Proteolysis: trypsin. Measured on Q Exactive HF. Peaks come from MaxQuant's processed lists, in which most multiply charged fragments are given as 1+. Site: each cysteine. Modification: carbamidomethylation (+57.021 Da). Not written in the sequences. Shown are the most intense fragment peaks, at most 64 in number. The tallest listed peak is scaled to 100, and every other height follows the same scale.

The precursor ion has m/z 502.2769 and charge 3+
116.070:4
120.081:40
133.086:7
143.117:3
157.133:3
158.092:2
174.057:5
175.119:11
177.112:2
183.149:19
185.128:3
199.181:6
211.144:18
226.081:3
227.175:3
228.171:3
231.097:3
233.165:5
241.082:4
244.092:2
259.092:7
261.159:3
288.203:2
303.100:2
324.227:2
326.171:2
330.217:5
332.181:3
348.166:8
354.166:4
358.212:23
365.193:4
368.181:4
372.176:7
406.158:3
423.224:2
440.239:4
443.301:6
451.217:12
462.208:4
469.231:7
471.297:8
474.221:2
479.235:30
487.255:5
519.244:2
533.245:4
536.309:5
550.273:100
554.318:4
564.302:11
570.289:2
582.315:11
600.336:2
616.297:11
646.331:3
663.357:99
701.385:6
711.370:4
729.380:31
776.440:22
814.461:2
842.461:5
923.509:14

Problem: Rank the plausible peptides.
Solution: EELPLFILANW[Trp->Kynurenin]R 0.90

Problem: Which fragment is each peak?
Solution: 120.08 [imm. F], 157.13 [LA-CO internal], 158.09 [y1-NH3+], 175.12 [y1+], 183.15 [LP-CO internal], 185.13 [LA internal], 199.18 [IL-CO internal], 211.14 [LP internal], 227.18 [IL internal], 231.10 [a2+], 233.17 [LF-CO internal], 241.08 [b2-H2O+], 259.09 [b2+], 261.16 [LF internal], 324.23 [LPL internal], 332.18 [y5++], 348.17 [y2-NH3+], 354.17 [b3-H2O+], 358.21 [PLF internal], 365.19 [y2+], 372.18 [b3+], 451.22 [b4-H2O+], 462.21 [y3-NH3+], 469.23 [b4+], 471.30 [LPLF internal], 479.24 [y3+], 533.25 [y4-NH3+], 550.27 [y4+], 554.32 [a5+], 564.30 [b5-H2O+], 582.32 [b5+], 646.33 [y5-NH3+], 663.36 [y5+], 701.39 [a6+], 711.37 [b6-H2O+], 729.38 [b6+], 776.44 [y6+], 842.46 [b7+], 923.51 [y7+]

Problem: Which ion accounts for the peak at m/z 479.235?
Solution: The identity of the m/z 479.235 peak is y3+: the last 3 residues (NWR), charge 1+.

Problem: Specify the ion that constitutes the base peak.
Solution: The ion observed at m/z 550.273 is y4+. It represents the last 4 residues (ANWR), charge 1+.

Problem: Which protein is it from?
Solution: Acetyl-CoA carboxylase 1 (ACC1, Q38970), residues 1950 to 1961; it is shared, with other genes numbering 3.